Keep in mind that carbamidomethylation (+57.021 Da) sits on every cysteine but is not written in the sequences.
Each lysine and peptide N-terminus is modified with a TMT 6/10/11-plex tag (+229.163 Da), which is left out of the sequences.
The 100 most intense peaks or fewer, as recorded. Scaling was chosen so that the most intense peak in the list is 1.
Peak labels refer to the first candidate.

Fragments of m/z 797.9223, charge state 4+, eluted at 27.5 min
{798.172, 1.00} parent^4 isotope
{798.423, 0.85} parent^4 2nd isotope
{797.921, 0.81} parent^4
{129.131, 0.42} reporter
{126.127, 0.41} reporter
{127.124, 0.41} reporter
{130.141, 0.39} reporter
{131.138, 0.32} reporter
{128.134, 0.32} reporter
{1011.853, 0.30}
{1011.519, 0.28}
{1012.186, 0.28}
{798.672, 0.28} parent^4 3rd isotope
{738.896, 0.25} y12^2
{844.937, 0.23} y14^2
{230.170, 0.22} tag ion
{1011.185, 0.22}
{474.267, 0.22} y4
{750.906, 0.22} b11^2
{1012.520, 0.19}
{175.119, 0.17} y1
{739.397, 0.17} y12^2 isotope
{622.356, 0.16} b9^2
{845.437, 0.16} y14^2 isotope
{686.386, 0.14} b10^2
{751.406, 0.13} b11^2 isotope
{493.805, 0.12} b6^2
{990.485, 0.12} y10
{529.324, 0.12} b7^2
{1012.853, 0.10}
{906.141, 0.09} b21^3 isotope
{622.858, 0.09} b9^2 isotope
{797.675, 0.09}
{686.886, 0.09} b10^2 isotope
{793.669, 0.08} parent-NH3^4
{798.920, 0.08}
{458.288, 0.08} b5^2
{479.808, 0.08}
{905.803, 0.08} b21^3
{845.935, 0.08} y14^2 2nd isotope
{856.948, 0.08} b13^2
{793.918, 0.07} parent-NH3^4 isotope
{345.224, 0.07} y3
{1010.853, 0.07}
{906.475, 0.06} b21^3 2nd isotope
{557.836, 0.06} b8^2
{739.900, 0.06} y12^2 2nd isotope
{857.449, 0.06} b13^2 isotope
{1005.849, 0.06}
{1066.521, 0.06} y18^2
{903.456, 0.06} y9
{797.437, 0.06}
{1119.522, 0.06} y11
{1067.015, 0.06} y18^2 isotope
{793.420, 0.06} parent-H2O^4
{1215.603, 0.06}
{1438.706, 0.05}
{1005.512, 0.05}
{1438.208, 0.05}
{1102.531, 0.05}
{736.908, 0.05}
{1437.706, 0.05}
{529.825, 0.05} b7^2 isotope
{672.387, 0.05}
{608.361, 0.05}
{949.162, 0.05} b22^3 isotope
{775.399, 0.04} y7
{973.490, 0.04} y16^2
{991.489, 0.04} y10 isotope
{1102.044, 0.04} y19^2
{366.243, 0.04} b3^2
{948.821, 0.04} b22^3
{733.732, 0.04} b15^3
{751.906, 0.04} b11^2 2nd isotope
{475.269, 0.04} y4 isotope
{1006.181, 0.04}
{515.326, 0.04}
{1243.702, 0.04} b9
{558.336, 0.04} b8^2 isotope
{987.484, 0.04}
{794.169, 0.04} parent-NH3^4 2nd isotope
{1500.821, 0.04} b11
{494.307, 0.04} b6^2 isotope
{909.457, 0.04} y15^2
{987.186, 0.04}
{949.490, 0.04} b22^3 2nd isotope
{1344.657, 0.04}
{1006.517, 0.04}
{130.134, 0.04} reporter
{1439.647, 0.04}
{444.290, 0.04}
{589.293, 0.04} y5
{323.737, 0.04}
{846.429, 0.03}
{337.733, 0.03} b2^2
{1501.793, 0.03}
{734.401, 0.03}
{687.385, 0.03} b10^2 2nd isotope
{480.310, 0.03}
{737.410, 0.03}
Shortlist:
- SKGPSAAGEQEPDKESGASVDEVAR (0.99)
Modified residues: only the fixed ones; Chemical formula: C125[13C]12H225N34[15N]3O49; Monoisotopic mass: 3187.6565 Da; Species: Homo sapiens; Observed mass: 3187.660 Da; Order not shown by the fragments: S1-K2, P4-S5, P12-D13, G17-A18, S19-V20, V23-A24

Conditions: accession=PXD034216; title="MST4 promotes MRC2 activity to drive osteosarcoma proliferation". The sample material stems from Homo sapiens. Sample conditions: strain: SaOS-2; material: osteosarcoma cells; tmt mix: MST4 overexpression and empty vector control, three replicates each. Protease for the digest: trypsin. Spectra from Orbitrap Fusion, fragmentation method HCD.